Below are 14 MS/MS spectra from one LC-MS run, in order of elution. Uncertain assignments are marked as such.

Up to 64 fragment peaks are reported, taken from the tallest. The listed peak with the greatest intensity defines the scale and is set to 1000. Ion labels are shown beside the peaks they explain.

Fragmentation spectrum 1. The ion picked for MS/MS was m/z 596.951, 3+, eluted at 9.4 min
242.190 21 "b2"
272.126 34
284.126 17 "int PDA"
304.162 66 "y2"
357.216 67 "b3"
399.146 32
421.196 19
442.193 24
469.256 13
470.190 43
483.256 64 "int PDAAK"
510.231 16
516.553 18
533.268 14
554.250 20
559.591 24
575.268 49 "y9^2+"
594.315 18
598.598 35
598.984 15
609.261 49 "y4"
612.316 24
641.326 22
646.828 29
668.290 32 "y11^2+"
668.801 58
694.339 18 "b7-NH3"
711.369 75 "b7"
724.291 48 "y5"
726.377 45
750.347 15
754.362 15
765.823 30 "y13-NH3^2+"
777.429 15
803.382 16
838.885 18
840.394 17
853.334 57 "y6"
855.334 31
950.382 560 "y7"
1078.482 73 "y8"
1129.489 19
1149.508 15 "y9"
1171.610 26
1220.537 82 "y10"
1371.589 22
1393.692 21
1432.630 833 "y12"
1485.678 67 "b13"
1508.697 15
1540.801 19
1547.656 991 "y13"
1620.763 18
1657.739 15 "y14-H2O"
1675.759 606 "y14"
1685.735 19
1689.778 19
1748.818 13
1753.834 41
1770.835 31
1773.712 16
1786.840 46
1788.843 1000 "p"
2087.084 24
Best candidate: IKDPDAAKPEDW(+3.99)DER - strong
Formula: C76H117N21O29
Calculated monoisotopic mass: 1787.8326 Da
Share of listed intensity explained: 83%

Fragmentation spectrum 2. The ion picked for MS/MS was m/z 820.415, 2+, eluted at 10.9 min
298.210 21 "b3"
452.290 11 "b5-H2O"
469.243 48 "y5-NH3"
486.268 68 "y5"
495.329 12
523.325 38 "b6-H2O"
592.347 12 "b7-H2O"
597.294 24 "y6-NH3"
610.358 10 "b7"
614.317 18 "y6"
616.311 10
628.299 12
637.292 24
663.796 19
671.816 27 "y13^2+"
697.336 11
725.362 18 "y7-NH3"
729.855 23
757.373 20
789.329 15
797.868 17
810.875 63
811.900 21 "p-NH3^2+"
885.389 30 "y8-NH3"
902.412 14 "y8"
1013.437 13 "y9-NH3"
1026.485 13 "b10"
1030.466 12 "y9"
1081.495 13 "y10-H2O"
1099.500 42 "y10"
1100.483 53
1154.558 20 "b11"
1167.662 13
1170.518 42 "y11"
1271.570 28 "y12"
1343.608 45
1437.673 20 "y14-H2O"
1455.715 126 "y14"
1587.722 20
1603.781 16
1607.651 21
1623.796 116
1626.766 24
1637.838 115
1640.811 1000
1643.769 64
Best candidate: ALLATAS(-18.01)QC(+57.02)QQPAGNK - strong
Formula: C68H114N22O23S
Calculated monoisotopic mass: 1638.8148 Da
Share of listed intensity explained: 29%

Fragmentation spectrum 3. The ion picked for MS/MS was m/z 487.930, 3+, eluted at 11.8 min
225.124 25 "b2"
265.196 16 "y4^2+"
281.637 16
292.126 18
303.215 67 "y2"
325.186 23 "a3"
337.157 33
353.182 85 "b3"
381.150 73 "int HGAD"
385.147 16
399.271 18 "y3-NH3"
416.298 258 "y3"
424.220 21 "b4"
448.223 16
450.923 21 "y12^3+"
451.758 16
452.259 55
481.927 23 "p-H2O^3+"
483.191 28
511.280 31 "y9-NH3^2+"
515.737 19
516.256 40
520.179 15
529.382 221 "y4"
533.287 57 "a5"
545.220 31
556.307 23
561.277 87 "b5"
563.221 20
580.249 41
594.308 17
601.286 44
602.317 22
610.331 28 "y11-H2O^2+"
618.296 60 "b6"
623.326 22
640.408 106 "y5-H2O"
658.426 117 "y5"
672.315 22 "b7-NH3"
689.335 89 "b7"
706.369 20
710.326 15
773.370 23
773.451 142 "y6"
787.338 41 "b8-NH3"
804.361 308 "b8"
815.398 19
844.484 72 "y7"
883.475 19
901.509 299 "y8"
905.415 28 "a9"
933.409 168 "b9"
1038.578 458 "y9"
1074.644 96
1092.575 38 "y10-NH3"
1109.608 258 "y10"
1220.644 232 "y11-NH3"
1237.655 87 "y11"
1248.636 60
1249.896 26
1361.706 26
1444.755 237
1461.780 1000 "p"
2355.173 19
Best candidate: (-18.01)-ELQAHGADELLKR - moderate

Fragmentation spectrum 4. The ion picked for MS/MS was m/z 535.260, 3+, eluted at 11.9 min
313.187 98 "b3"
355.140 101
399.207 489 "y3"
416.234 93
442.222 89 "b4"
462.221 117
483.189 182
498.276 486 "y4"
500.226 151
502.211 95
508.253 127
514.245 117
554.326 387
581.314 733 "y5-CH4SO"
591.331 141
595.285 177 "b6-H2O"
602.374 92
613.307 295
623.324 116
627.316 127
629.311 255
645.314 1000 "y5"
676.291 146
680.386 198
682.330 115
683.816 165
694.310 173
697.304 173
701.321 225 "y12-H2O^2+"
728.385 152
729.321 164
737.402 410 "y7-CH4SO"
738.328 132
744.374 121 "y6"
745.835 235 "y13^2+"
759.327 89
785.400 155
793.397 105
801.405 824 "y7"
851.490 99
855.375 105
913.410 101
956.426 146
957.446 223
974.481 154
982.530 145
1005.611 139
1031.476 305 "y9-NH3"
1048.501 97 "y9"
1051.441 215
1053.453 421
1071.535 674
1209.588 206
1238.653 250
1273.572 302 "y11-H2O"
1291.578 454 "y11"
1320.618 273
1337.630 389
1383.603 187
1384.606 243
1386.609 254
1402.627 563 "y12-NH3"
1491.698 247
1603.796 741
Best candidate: LAQENGW(+3.99)GVM(+15.99)VSHR - strong
Formula: C67H106N22O22S
Calculated monoisotopic mass: 1602.7573 Da
Share of listed intensity explained: 41%

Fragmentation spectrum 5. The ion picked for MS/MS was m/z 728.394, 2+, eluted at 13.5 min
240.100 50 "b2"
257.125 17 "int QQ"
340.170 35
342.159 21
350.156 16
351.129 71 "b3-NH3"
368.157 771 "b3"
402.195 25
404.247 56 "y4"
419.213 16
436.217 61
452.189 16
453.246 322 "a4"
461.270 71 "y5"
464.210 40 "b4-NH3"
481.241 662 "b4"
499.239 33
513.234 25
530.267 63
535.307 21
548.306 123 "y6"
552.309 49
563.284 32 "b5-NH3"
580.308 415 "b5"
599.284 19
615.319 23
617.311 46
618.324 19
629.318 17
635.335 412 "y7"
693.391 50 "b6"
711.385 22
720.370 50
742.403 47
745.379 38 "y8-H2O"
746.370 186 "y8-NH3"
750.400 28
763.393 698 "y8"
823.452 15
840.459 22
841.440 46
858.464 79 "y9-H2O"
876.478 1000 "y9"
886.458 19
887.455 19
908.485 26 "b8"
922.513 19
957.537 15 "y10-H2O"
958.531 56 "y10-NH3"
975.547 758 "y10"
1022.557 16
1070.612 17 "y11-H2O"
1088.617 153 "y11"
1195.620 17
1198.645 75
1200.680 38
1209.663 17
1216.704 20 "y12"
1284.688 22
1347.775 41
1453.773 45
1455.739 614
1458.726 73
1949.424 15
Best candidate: (-18.01)-EQQIVIQSSGGLSK - moderate

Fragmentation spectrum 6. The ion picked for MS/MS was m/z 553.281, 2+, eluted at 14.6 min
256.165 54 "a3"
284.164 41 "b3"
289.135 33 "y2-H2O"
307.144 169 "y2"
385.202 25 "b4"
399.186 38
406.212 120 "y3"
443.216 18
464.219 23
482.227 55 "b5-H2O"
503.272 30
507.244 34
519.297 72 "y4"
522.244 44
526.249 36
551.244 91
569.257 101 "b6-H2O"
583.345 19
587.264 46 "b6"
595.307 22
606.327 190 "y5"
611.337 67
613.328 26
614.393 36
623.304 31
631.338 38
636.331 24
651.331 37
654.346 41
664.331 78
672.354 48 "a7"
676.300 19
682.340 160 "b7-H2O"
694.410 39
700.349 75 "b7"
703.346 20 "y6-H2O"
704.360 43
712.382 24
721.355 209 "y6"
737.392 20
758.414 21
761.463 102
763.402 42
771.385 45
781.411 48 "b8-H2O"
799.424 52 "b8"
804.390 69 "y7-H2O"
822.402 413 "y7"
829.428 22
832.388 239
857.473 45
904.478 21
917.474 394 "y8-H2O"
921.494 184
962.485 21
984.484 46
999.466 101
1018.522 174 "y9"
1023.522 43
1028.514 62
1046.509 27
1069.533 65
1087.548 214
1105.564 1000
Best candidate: ST(-18.01)LTDSLVC(+57.02)K - very weak; or STLT(-18.01)DSLVC(+57.02)K - very weak
These differ only in where the modification sits.

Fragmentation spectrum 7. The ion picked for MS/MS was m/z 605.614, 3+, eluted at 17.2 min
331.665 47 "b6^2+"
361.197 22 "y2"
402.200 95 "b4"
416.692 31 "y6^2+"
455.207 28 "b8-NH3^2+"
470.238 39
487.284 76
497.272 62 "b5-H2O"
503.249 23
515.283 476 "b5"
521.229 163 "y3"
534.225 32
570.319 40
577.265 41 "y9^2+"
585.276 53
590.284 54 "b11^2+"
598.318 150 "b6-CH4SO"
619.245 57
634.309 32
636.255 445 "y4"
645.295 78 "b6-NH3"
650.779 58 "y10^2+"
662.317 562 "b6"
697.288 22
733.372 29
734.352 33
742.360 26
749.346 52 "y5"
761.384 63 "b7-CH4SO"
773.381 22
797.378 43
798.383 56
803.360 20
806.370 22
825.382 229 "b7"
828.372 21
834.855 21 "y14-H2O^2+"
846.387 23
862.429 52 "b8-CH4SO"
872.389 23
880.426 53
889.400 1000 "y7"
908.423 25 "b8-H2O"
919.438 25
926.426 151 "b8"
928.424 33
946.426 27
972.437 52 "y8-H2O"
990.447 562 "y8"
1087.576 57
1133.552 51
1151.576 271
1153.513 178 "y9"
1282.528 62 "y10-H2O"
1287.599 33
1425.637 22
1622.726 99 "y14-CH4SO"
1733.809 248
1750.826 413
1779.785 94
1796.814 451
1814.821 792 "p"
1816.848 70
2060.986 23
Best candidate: KGTDIM(+15.99)YTGT(-18.01)LDC(+57.02)WR - strong
Formula: C78H119N21O25S2
Calculated monoisotopic mass: 1813.8127 Da
Share of listed intensity explained: 69%

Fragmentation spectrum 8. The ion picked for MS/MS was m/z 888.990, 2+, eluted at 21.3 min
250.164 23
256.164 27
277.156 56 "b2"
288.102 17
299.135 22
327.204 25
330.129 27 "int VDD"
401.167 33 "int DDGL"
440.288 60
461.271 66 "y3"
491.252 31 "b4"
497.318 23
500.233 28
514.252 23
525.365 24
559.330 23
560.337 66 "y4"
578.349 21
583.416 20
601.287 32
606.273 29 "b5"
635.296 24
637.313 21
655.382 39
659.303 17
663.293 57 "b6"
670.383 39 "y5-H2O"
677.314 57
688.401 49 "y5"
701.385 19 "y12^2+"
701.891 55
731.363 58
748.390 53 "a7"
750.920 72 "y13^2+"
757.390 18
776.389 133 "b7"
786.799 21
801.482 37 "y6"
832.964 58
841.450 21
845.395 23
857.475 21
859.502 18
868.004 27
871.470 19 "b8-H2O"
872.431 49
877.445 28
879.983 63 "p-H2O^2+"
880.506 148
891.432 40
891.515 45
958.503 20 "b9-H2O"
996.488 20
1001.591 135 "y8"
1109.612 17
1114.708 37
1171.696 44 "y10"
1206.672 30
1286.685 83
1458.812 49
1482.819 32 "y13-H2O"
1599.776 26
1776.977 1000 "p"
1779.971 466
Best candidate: IYVDDGLISLQVK(+57.02)EK - weak; or IYVDDGLISLQVKE(+57.02)K - very weak
These differ only in where the modification sits.

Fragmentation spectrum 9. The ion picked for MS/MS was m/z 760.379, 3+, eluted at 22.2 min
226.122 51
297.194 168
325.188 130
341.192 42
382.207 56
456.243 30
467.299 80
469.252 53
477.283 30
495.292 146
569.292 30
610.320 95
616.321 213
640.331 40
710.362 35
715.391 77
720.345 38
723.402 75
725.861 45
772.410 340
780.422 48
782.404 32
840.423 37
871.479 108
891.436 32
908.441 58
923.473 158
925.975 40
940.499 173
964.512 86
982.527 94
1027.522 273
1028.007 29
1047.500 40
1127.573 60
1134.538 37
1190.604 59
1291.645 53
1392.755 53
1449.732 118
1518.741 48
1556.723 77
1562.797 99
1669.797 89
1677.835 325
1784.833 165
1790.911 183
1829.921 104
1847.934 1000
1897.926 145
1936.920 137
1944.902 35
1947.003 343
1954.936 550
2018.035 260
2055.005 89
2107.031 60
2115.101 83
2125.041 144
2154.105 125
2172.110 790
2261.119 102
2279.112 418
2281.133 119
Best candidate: no peptide assigned

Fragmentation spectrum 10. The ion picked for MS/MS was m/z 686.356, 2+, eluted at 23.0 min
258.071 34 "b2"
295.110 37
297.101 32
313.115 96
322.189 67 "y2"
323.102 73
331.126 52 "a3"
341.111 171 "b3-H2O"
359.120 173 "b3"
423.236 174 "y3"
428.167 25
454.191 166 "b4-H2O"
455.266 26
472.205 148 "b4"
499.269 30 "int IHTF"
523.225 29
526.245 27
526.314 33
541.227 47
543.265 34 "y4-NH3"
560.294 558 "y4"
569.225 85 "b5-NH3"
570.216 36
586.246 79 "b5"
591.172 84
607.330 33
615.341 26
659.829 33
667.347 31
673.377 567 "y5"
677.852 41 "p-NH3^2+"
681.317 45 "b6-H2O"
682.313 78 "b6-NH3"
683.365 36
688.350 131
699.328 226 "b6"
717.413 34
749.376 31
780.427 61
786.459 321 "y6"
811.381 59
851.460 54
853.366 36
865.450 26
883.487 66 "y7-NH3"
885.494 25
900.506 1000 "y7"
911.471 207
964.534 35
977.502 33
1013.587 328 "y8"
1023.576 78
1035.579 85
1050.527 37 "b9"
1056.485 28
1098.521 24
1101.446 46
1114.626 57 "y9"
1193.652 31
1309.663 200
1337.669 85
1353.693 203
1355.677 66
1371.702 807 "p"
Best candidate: (+27.99)-DNTINLIHTFR - moderate

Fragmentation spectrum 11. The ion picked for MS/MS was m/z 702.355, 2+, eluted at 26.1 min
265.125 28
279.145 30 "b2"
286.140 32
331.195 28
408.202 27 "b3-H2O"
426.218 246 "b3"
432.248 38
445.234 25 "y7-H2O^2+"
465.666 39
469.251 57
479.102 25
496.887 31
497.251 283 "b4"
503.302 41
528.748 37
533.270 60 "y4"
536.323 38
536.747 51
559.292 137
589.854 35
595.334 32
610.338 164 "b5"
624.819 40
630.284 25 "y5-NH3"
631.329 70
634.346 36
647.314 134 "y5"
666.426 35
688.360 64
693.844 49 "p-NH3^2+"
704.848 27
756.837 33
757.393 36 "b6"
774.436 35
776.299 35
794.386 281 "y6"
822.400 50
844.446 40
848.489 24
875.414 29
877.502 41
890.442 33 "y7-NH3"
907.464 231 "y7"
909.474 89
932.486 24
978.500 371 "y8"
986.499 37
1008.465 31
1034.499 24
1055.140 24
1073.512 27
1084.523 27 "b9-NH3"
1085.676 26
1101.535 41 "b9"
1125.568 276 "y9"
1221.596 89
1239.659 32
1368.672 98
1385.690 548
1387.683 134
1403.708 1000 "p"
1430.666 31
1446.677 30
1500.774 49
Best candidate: (+27.99)-HIFALFNTEQR - strong
Formula: C64H94N18O18
Calculated monoisotopic mass: 1402.6993 Da
Share of listed intensity explained: 57%

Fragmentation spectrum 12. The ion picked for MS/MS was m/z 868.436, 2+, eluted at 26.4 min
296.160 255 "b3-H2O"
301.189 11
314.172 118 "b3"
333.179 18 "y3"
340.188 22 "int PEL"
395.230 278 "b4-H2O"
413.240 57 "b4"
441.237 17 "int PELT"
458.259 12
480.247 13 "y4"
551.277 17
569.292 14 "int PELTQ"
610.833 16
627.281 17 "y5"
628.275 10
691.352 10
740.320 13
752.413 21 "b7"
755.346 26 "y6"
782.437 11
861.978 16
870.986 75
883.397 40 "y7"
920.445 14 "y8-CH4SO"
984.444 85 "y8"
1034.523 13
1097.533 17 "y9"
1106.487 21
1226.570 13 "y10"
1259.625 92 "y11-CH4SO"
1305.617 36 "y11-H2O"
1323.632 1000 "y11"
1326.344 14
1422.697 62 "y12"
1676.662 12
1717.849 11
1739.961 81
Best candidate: (+27.99)-ALTVPELTQQM(+15.99)FDAK - moderate

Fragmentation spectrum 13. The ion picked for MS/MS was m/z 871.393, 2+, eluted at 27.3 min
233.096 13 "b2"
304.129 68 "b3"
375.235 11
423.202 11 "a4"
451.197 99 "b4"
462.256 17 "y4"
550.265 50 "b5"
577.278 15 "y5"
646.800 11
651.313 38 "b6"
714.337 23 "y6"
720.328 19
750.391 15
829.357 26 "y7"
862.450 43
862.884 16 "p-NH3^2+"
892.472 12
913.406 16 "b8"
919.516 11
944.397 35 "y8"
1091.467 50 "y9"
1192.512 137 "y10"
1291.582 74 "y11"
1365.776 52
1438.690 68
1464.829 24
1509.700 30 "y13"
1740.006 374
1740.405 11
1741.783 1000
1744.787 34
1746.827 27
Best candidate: (+27.99)-GFAFVTFDDHDTVDK - strong
Formula: C79H108N18O27
Calculated monoisotopic mass: 1740.7631 Da
Share of listed intensity explained: 30%

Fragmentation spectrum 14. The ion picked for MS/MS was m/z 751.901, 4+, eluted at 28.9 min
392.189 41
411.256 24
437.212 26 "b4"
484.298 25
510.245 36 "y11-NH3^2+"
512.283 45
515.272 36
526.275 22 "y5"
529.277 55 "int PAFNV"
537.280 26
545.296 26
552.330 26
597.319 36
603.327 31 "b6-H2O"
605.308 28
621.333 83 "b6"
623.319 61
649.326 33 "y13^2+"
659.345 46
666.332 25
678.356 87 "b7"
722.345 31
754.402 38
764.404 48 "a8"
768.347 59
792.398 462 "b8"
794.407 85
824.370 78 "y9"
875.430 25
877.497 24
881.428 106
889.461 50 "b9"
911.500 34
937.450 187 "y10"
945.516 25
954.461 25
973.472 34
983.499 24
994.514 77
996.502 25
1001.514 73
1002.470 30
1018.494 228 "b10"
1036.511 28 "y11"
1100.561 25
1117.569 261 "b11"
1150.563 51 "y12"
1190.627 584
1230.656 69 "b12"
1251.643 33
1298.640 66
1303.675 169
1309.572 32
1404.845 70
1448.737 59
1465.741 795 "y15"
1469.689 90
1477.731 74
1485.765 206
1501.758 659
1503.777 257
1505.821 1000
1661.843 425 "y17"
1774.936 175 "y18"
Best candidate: HIADLAGNPEVILPVPAFNVIN(-17.03)GGSHAGNK - moderate; or HIADLAGNPEVILPVPAFNVINGGSHAGN(-17.03)K - very weak
These differ only in where the modification sits.

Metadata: The sample material stems from Mus musculus. Recorded for this sample: extract: BONCAT-labelled protein enrichment (DBCO beads). The proteins had been digested by trypsin. Spectra from timsTOF Pro.